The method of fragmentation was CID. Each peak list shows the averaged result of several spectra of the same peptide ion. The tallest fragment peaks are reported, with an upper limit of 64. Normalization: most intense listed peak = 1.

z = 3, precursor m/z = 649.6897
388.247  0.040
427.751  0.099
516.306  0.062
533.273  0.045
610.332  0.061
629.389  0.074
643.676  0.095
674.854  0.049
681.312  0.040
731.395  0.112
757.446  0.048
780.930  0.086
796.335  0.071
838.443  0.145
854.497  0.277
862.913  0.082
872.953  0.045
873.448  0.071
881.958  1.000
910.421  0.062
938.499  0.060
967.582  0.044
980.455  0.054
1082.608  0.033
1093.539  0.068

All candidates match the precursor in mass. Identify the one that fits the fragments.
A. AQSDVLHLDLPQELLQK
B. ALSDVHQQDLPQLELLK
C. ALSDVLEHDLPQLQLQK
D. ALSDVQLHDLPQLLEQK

Which one? C, ALSDVLEHDLPQLQLQK. b and y ions matched in the spectrum: 2 for A, 5 for B, 17 for C and 5 for D.

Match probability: 99%
Fragment annotation: 388.247 [y3] | 427.751 [y7++] | 516.306 [y4] | 610.332 [y10++] | 629.389 [y5] | 643.676 [precursor-H2O+++] | 674.854 [y11++] | 731.395 [y12++] | 757.446 [y6] | 780.930 [y13++] | 838.443 [y14++] | 854.497 [y7] | 872.953 [y15-H2O++] | 873.448 [y15-NH3++] | 881.958 [y15++] | 938.499 [y16++] | 967.582 [y8] | 980.455 [b9] | 1082.608 [y9] | 1093.539 [b10]